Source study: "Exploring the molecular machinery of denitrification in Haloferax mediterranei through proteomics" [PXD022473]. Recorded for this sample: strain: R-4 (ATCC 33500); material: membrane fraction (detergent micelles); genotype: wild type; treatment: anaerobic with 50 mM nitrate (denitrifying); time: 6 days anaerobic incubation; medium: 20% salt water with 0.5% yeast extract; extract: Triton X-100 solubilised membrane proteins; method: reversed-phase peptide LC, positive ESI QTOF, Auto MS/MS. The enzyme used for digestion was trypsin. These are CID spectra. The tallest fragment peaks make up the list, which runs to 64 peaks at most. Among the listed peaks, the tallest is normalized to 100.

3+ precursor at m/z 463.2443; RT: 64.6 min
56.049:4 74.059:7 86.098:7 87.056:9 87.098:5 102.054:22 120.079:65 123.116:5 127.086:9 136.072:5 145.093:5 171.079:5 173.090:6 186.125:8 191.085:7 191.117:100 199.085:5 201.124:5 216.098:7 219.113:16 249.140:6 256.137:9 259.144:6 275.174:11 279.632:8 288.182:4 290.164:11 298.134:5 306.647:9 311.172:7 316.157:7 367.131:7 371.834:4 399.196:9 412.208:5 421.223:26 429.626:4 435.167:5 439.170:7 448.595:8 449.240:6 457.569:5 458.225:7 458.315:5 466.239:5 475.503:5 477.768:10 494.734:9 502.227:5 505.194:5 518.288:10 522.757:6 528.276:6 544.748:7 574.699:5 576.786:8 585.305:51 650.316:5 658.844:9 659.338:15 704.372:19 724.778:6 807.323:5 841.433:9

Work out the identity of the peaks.
518.288: y4, 704.372: y5 +W, 841.433: y6 +H, 421.223: y6++, 477.768: y7++ +I, 528.276: y8++ +T, 585.305: y9++ +N, 658.844: y10++ +F, 219.113: b2 +AF, 186.125: y3-H2O++, 412.208: y6-H2O++, 576.786: y9-NH3++, 650.316: y10-NH3++, 191.117: a2, 457.569: precursor-NH3+++, 216.098: int(NT), 466.239: int(NTIH), 74.059: imm. T, 86.098: imm. L/I, 87.056: imm. N, 102.054: imm. E, 120.079: imm. F

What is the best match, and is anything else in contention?
AFNTIHWETLR, high, 99%

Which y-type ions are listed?
y4, y5, y6, y7, y8, y9 and y10.